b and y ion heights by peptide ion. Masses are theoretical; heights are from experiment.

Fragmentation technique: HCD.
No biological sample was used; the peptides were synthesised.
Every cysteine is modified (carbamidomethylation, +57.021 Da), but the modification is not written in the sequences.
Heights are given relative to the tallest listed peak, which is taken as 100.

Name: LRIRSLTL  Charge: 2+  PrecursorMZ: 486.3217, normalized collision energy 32
132.102 : 9 = y1
233.150 : 9 = y2
270.192 : 6 = b2
313.708 : 3 = b5^2
370.250 : 3 = b6^2
420.774 : 5 = b7^2
429.780 : 100 = y7^2
589.367 : 3 = y5
702.451 : 8 = y6

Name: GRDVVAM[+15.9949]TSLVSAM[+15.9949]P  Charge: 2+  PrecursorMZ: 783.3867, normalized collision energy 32
116.071 : 64 = y1
263.106 : 100 = y2
329.157 : 7 = b3
334.143 : 11 = y3
373.187 : 12 = b7^2
421.175 : 18 = y4
423.711 : 12 = b8^2
428.225 : 15 = b4
467.227 : 17 = b9^2
520.244 : 6 = y5
523.769 : 28 = b10^2
527.294 : 41 = b5
573.303 : 16 = b11^2
598.331 : 18 = b6
616.819 : 18 = b12^2
652.337 : 10 = b13^2
745.366 : 25 = b7
846.414 : 13 = b8
933.446 : 44 = b9
1046.530 : 83 = b10
1145.598 : 85 = b11
1232.630 : 26 = b12
1303.667 : 47 = b13
1450.703 : 14 = b14

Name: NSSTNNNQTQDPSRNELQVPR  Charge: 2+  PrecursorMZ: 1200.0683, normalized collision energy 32
175.119 : 2 = y1
202.082 : 2 = b2
272.172 : 14 = y2
371.240 : 4 = y3
499.299 : 2 = y4
598.331 : 50 = y10^2
612.383 : 10 = y5
618.248 : 3 = b6
732.291 : 2 = b7
741.425 : 2 = y6
770.397 : 2 = y13^2
834.427 : 2 = y14^2
855.468 : 5 = y7
860.349 : 4 = b8
891.448 : 3 = y15^2
961.397 : 2 = b9
1005.491 : 3 = y17^2
1064.486 : 1 = b19^2
1089.456 : 2 = b10
1143.047 : 2 = y20^2
1195.654 : 100 = y10
1204.483 : 28 = b11
1787.754 : 2 = b16

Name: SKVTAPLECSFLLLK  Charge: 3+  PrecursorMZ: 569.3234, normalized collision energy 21
147.113 : 27 = y1
216.134 : 11 = b2
260.197 : 20 = y2
292.674 : 73 = b6^2
315.203 : 6 = b3
349.216 : 22 = b7^2
360.736 : 3 = y6^2
373.281 : 17 = y3
413.737 : 47 = b8^2
416.250 : 18 = b4
440.752 : 47 = y7^2
486.365 : 13 = y4
487.287 : 67 = b5
493.752 : 14 = b9^2
505.273 : 26 = y8^2
537.268 : 4 = b10^2
561.815 : 3 = y9^2
584.340 : 24 = b6
610.341 : 67 = y10^2
633.433 : 26 = y5
645.860 : 21 = y11^2
667.345 : 6 = b12^2
696.384 : 2 = y12^2
697.424 : 57 = b7
720.465 : 63 = y6
723.887 : 6 = b13^2
780.429 : 8 = b14^2
826.467 : 31 = b8
880.496 : 100 = y7
1009.539 : 52 = y8
1122.623 : 6 = y9

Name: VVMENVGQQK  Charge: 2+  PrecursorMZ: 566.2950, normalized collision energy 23
147.113 : 5 = y1
199.144 : 44 = b2
275.171 : 4 = y2
330.185 : 5 = b3
403.230 : 3 = y3
459.227 : 6 = b4
460.251 : 20 = y4
467.227 : 40 = y8^2
516.761 : 7 = y9^2
559.320 : 7 = y5
573.270 : 6 = b5
672.339 : 6 = b6
673.363 : 19 = y6
802.405 : 28 = y7
933.446 : 100 = y8
1032.514 : 7 = y9

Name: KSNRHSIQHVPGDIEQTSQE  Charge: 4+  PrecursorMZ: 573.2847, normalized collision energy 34
148.060 : 100 = y1
276.119 : 23 = y2
312.172 : 1 = b5^2
363.151 : 6 = y3
363.528 : 9 = b9^3
396.551 : 7 = b10^3
412.230 : 2 = b7^2
447.909 : 2 = b12^3
464.199 : 2 = y4
476.260 : 11 = b8^2
486.252 : 63 = b13^3
523.946 : 14 = b14^3
544.789 : 72 = b9^2
566.961 : 42 = b15^3
594.323 : 93 = b10^2
609.647 : 8 = b16^3
642.850 : 1 = b11^2
643.329 : 6 = b17^3
654.321 : 1 = y17^3
671.360 : 3 = b12^2
672.340 : 3 = b18^3
728.874 : 74 = b13^2
785.416 : 38 = b14^2
823.453 : 2 = b7
849.937 : 46 = b15^2
913.966 : 12 = b16^2
951.512 : 5 = b8
1088.571 : 2 = b9
1187.639 : 8 = b10

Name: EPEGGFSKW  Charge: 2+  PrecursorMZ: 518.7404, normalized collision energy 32
205.097 : 100 = y1
227.103 : 12 = b2
284.150 : 8 = y4^2
333.192 : 62 = y2
420.224 : 79 = y3
454.219 : 39 = y8^2
567.293 : 29 = y4
624.314 : 36 = y5
681.336 : 89 = y6
810.378 : 58 = y7

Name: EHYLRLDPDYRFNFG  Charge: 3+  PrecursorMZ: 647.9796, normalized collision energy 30
223.108 : 14 = y2
267.109 : 46 = b2
337.151 : 1 = y3
350.182 : 3 = b5^2
430.172 : 10 = b3
464.238 : 27 = b7^2
508.235 : 9 = y8^2
570.278 : 3 = b9^2
640.320 : 3 = y5
700.341 : 10 = y11^2
756.883 : 28 = y12^2
803.383 : 47 = y6
838.415 : 100 = y13^2
860.416 : 6 = b13^2
906.944 : 2 = y14^2
918.410 : 6 = y7
927.468 : 30 = b7
1015.463 : 69 = y8

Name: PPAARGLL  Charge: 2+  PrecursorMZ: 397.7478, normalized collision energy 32
132.102 : 4 = y1
349.221 : 36 = y7^2
529.346 : 12 = y5
600.383 : 38 = y6
697.436 : 100 = y7

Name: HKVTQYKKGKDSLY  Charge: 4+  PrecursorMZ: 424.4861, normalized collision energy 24
182.081 : 30 = y1
338.535 : 2 = b8^3
438.582 : 1 = b11^3
443.251 : 1 = b7^2
467.593 : 4 = b12^3
505.288 : 100 = b13^3

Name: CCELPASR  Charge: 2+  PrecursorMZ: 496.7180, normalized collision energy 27
175.119 : 3 = y1
215.624 : 2 = y4^2
262.151 : 2 = y2
321.069 : 23 = b2
333.188 : 3 = y3
416.703 : 6 = y7^2
430.241 : 100 = y4
450.111 : 39 = b3
543.325 : 32 = y5
563.195 : 13 = b4
672.367 : 60 = y6
832.398 : 12 = y7

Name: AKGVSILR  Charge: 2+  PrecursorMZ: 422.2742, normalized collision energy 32
175.119 : 11 = y1
200.139 : 8 = b2
288.203 : 2 = y2
386.756 : 11 = y7^2
401.287 : 2 = y3
488.319 : 17 = y4
587.388 : 8 = y5
644.409 : 100 = y6
772.504 : 2 = y7

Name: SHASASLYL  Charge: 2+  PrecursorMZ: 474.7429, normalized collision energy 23
132.102 : 50 = y1
225.098 : 3 = b2
295.165 : 49 = y2
296.135 : 3 = b3
327.664 : 5 = b7^2
383.167 : 2 = b4
409.196 : 4 = b8^2
454.204 : 7 = b5
541.237 : 17 = b6
654.321 : 100 = b7
817.384 : 66 = b8

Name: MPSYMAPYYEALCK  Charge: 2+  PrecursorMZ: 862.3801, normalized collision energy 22
229.101 : 5 = b2
307.143 : 14 = y2
316.133 : 9 = b3
420.228 : 3 = y3
479.196 : 22 = b4
491.265 : 4 = y4
610.236 : 32 = b5
681.273 : 61 = b6
748.333 : 4 = y12^2
778.326 : 3 = b7
783.371 : 3 = y6
796.860 : 49 = y13^2
946.434 : 3 = y7
1043.487 : 100 = y8
1114.524 : 56 = y9
1245.564 : 25 = y10
1408.628 : 5 = y11
1495.660 : 11 = y12